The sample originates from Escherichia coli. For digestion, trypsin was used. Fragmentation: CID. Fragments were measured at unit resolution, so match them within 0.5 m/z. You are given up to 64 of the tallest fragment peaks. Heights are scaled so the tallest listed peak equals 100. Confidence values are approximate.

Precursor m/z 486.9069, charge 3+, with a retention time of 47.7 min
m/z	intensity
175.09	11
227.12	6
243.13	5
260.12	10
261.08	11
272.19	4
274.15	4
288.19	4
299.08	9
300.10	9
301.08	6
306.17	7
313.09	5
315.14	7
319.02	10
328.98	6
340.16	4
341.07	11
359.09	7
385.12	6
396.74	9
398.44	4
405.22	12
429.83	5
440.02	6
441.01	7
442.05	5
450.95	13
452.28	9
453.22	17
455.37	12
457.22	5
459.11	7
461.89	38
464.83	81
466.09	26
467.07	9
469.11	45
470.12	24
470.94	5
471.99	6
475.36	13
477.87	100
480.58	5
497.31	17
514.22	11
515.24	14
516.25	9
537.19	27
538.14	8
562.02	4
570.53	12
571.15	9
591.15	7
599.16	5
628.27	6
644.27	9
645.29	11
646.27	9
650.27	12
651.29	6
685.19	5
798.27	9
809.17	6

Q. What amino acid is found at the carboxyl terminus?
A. That is arginine (R).

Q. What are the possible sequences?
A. QHNDTNVLAFGSR
Certainty: 95%
Runners-up: nothing close

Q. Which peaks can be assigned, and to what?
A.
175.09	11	y1
227.12	6	none
243.13	5	none
260.12	10	none
261.08	11	none
272.19	4	none
274.15	4	none
288.19	4	none
299.08	9	none
300.10	9	none
301.08	6	none
306.17	7	none
313.09	5	none
315.14	7	none
319.02	10	y3
328.98	6	none
340.16	4	none
341.07	11	none
359.09	7	none
385.12	6	none
396.74	9	none
398.44	4	none
405.22	12	b7++
429.83	5	none
440.02	6	none
441.01	7	none
442.05	5	none
450.95	13	none
452.28	9	none
453.22	17	none
455.37	12	none
457.22	5	none
459.11	7	none
461.89	38	b8++
464.83	81	none
466.09	26	y4
467.07	9	y4 M+1
469.11	45	none
470.12	24	none
470.94	5	none
471.99	6	none
475.36	13	none
477.87	100	none
480.58	5	none
497.31	17	b9++
514.22	11	none
515.24	14	none
516.25	9	none
537.19	27	y5
538.14	8	y5 M+1
562.02	4	none
570.53	12	none
571.15	9	b10++
591.15	7	none
599.16	5	b11++
628.27	6	none
644.27	9	none
645.29	11	none
646.27	9	none
650.27	12	y6
651.29	6	y6 M+1
685.19	5	none
798.27	9	none
809.17	6	b7

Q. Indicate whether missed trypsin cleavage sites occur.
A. There are none.

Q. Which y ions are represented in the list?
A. y1, y3, y4, y5 and y6.

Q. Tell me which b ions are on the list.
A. b7, b8, b9, b10 and b11.

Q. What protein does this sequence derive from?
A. Ribose-5-phosphate isomerase B (rpiB, P37351), residues 98 to 110.